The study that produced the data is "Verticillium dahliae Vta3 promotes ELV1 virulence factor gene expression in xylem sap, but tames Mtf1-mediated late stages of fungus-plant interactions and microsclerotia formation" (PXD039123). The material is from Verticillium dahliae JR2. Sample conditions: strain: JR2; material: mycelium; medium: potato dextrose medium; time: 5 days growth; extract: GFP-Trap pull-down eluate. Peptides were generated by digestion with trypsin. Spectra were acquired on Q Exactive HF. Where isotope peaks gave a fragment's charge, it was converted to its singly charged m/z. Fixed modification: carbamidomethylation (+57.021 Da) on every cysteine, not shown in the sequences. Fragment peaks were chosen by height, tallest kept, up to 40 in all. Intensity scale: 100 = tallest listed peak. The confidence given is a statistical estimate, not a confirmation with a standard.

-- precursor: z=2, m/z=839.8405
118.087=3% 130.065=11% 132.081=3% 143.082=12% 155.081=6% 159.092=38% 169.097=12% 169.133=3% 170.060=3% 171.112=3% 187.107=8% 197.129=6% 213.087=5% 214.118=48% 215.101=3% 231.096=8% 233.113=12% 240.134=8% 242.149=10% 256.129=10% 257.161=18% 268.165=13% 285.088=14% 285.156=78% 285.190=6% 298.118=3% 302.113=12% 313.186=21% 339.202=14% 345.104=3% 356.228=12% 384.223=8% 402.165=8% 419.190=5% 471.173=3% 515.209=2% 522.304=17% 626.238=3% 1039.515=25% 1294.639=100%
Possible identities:
#1 VDDNAQEEETEWDV (90%)
PTMs: none | Formula: C69H99N17O32 | Calculated monoisotopic mass: 1677.6642 Da | Precursor error: +1.3 ppm | Explained intensity: 13% | Cleavages seen: 5 of 13
Assigned peaks: y1 at 118.087 | immonium W at 159.092 | a2 at 187.107 | b2 at 215.101 | y2 at 233.113 | y3 at 419.190 | b5 at 515.209 | b6-NH3 at 626.238